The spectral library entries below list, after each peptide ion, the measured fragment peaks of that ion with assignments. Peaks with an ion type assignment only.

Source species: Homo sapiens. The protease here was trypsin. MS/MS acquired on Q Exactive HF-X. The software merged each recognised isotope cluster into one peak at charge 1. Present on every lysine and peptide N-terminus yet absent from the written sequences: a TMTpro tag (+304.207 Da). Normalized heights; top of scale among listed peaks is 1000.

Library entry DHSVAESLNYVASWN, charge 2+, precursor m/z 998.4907
{110.072, 75} <immonium H> / {136.076, 111} <immonium Y> / {159.092, 300} <immonium W> / {201.124, 34} <internal-SL> / {246.124, 132} <internal-SW-28> / {250.119, 52} <internal-NY-28>
{274.119, 175} <internal-SW> / {278.114, 71} <internal-NY> / {302.114, 226} <y2-17> / {305.214, 142} <whole tag> / {315.166, 58} <internal-SLN> / {319.140, 125} <y2>
{377.182, 65} <internal-NYV> / {420.242, 156} <b1> / {557.302, 114} <b2> / {620.319, 57} <b9-18^2> / {626.321, 47} <b3-18> / {644.333, 182} <b3>
{701.853, 30} <b10-18^2> / {715.406, 94} <a4> / {725.392, 62} <b4-18> / {743.402, 433} <b4> / {814.440, 461} <b5> / {915.488, 34} <a6>
{943.482, 736} <b6> / {1012.503, 959} <b7-18> / {1030.514, 606} <b7> / {1115.604, 123} <a8> / {1125.587, 556} <b8-18> / {1143.598, 184} <b8>
{1229.645, 117} <a9> / {1257.641, 1000} <b9> / {1392.705, 30} <a10> / {1403.678, 41} <b10-17> / {1420.704, 588} <b10>
Probability: 99%